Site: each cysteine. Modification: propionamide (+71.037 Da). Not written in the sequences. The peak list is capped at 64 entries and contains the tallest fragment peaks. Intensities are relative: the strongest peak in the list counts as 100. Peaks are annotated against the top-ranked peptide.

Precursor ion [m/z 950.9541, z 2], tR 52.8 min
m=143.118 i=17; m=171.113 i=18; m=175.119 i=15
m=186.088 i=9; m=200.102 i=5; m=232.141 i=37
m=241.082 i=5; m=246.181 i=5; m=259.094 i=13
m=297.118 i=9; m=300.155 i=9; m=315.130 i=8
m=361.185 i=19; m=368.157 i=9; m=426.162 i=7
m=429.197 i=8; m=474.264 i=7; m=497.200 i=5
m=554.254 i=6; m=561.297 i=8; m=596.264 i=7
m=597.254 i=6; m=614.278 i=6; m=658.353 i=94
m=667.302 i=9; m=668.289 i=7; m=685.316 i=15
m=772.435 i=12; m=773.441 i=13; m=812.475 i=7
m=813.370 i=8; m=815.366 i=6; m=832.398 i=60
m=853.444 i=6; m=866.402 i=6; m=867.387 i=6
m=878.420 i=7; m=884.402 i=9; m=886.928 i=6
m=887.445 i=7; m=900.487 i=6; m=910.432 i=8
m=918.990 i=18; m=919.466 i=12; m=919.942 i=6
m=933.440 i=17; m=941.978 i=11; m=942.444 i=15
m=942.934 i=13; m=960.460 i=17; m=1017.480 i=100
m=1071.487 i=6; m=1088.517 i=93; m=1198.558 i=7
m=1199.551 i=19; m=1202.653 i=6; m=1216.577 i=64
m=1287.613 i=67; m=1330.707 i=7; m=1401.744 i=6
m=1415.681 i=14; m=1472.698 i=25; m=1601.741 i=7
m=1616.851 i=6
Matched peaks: 175.12 y1 | 232.14 y2 | 361.19 y3 | 474.26 y4 | 561.30 y5 | 658.35 y6 | 832.40 y7 | 960.46 y8 | 1017.48 y9 | 1088.52 y10 | 1216.58 y11 | 1287.61 y12 | 1415.68 y13 | 1472.70 y14 | 1601.74 y15 | 171.11 b2 | 300.16 b3 | 429.20 b4 | 614.28 b6 | 685.32 b7 | 813.37 b8 | 884.40 b9 | 815.37 y7-NH3 | 1071.49 y10-NH3 | 1198.56 y11-H2O | 1199.55 y11-NH3 | 596.26 b6-H2O | 597.25 b6-NH3 | 667.30 b7-H2O | 668.29 b7-NH3 | 866.40 b9-H2O | 867.39 b9-NH3 | 143.12 a2 | 942.44 p-NH3^2+ | 186.09 internal GQ | 200.10 internal QA | 241.08 internal EE-H2O | 259.09 internal EE | 297.12 internal EGQ-H2O | 315.13 internal EGQ
Possible peptides: {"GLEEGQAQAGQCPSLEGR": "90%"}
Modifications: only the fixed ones
Molecular formula: C76H125N25O30S
Calculated mass: 1899.8745 Da
Mass error: +10.1 ppm
Share of listed intensity explained: 81%
Bond coverage: 16 of 17
From protein: EMILIN-1 (EMILIN1, Q9Y6C2)
Protein's organism: Homo sapiens
Neutral mass: 1899.894 Da
Residues whose order the peaks leave open: G1-L2

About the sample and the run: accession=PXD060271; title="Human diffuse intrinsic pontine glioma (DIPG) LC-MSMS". The sample under study is from Homo sapiens. Cleaved with trypsin. The fragmentation method was HCD, and the measurements were made on Q Exactive HF.